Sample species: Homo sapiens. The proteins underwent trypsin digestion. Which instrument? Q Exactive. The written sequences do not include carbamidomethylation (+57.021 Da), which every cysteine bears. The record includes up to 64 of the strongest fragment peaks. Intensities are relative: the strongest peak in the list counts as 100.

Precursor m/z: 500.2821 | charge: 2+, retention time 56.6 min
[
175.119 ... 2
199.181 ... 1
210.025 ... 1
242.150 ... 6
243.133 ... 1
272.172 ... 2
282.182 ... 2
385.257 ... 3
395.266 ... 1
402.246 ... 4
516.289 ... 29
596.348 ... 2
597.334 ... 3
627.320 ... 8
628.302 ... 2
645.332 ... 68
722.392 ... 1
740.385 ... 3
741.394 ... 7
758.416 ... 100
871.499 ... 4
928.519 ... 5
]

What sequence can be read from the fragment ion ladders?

Precursor neutral mass is 998.550 Da (m/z 500.2821, charge state 2+).

The y ions, taken from the C-terminus, build up from water plus a proton (19.018):
y1 175.119: +156.101 = R
y 402.246: +227.127 = a gap that may be A + R, or L/I + N, or Q + V (this step gives no order)
y 516.289: +114.043 = N
y 645.332: +129.043 = E
y 758.416: +113.084 = L/I
y 871.499: +113.083 = L/I
y 928.519: +57.020 = G
MH+ - last y ion: 71.04 = A

So far the sequence reads AGLLEN<gap 227.127>R, with masses in place of the unread parts. I and L are not distinguished.

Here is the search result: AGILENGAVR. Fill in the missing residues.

227.127 = GAV (calculated 227.127)
Its calculated mass is 998.551 Da, and the precursor gives 998.550.

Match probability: 99%
Peaks accounted for: 175.119 [y1] | 402.246 [y4] | 516.289 [y5] | 645.332 [y6] | 758.416 [y7] | 871.499 [y8] | 928.519 [y9] | 242.150 [b3] | 627.320 [y6-18] | 628.302 [y6-17] | 741.394 [y7-17] | 243.133 [int. LE]